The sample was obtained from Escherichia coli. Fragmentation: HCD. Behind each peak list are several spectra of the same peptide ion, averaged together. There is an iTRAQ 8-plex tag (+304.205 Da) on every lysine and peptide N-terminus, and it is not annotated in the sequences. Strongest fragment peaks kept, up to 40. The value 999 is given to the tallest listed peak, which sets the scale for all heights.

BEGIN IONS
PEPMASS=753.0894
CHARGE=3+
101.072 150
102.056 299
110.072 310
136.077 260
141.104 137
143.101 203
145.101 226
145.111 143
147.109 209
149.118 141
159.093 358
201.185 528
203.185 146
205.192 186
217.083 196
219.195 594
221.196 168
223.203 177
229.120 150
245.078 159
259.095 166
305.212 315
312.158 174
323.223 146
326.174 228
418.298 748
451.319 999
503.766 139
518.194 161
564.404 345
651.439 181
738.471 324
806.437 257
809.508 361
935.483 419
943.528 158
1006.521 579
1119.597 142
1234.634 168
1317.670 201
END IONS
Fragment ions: y(1) at 451.319 | y(2) at 564.404 | y(3) at 651.439 | y(4) at 738.471 | y(5) at 809.508 | b(1) at 418.298 | b(4) at 806.437 | b(5) at 935.483 | b(6) at 1006.521 | b(7) at 1119.597 | b(8) at 1234.634 | b(9)-H2O at 1317.670 | int(DT) at 217.083 | int(LD) at 229.120 | int(DE) at 245.078 | int(SWDE) at 518.194 | E immonium at 102.056 | W immonium at 159.093 | cleaved tag at 305.212
Candidate peptides:
1. ISWDEALDTIASSLK [confident]
Chemical formula: C87[13C]14H165N23[15N]2O32
Backbone bonds with an ion: 11 of 14
Order not shown by the fragments: S2-D4, T9-I10